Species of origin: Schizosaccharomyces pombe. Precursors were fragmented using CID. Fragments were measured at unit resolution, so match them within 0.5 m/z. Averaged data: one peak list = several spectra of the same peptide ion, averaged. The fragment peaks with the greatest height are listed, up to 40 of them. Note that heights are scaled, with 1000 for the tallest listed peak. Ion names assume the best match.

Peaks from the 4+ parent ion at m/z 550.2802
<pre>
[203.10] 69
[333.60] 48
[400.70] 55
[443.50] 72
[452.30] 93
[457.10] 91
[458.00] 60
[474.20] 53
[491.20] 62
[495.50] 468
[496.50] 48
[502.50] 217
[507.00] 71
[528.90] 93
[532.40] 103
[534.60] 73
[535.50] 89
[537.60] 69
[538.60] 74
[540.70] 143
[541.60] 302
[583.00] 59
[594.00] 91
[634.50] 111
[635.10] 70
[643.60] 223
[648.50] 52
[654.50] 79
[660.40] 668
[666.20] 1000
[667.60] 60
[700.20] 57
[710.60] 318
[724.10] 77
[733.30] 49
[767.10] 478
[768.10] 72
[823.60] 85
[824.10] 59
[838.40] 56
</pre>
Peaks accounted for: 203.10 (b2+), 400.70 (b7++), 452.30 (y3+), 457.10 (b8++), 594.00 (y10++), 634.50 (y11-H2O++), 643.60 (y11++), 666.20 (y5+ or y17+++), 700.20 (y12++), 710.60 (b13++), 767.10 (b14++), 823.60 (b15++)
Best hit: SDPHSEFIVVHNGILTNYR [99%]
Chemical formula: C98H148N28O30 | Share of listed intensity explained: 44% | Bonds covered: 8 of 18 | Protein: Probable glutamine--fructose-6-phosphate aminotransferase [isomerizing] (SPBC12C2.11, Q09740) | Position in protein: 104-122 | Order not shown by the fragments: S1-D2, P3-F7, V10-G13, N17-R19